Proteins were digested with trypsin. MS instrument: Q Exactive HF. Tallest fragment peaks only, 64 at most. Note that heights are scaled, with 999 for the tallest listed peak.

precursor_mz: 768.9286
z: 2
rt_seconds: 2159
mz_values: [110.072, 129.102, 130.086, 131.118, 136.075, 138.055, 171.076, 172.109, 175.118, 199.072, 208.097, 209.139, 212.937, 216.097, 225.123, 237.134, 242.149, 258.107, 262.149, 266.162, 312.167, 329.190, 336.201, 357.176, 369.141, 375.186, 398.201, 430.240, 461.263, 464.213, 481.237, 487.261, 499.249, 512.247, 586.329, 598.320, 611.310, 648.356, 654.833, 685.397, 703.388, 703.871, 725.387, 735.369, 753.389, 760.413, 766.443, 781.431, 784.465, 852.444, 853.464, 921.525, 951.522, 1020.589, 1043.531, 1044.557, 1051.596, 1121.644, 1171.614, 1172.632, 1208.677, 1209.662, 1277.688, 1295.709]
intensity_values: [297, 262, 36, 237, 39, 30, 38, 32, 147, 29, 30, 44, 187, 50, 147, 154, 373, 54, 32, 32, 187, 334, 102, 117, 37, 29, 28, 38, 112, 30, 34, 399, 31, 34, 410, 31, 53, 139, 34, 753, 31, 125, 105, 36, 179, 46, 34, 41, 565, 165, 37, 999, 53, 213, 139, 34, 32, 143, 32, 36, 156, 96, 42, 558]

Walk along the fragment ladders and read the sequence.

With a charge of 2+, the precursor at m/z 768.9286 amounts to 1535.843 Da as a neutral molecule.

y series (read from the C-terminus; start 19.018, water plus a proton):
y1 175.118: +156.100 = R
y3 329.190: +154.072 = possibly G + P
y4 430.240: +101.050 = T
y5 487.261: +57.021 = G
y6 586.329: +99.068 = V
y7 685.397: +99.068 = V
y8 784.465: +99.068 = V
y9 921.525: +137.060 = H
y10 1020.589: +99.064 = V
y11 1121.644: +101.055 = T
y13 1295.709: +174.065 = maybe S + S
Gap from the last y ion to MH+: 241.14 = possibly L/I + Q

Series: b; read from: N-terminus; start: a proton (1.007):
b2 242.149: +241.142 = possibly L/I + Q
b(n) 753.389: +511.240 = residues not identified by this step
b(n) 951.522: +198.133 = maybe V + V

These steps get as far as [241.142 Da][174.065 Da]TVHVVVGT[154.072 Da]R, leaving the gaps open.

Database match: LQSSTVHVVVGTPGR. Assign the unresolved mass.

- LQ: calculated 241.143, observed 241.142
- SS: calculated 174.064, observed 174.065
- PG: calculated 154.074, observed 154.072
The whole peptide comes to 1535.842 Da, against 1535.843 measured.

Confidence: 99%
Fragment ions: {"y9": 921.525, "y7": 685.397, "y8": 784.465, "y13": 1295.709, "y6": 586.329, "y5": 487.261, "b2": 242.149, "y3": 329.190, "immonium H": 110.072, "y10": 1020.589, "y3-NH3": 312.167, "b7": 753.389, "internal VH": 237.134, "b2-NH3": 225.123, "y1": 175.118, "y11": 1121.644, "y13^2+": 648.356, "y14-NH3^2+": 703.871, "y9^2+": 461.263, "a7": 725.387, "internal VHV": 336.201, "b9": 951.522, "internal QS": 216.097, "parent-NH3^2+": 760.413, "internal VH-CO": 209.139, "y13-H2O": 1277.688, "y4": 430.240, "b7-H2O": 735.369, "b5-H2O": 499.249, "b6-H2O": 598.320, "internal SSTV": 375.186, "b4-H2O": 398.201}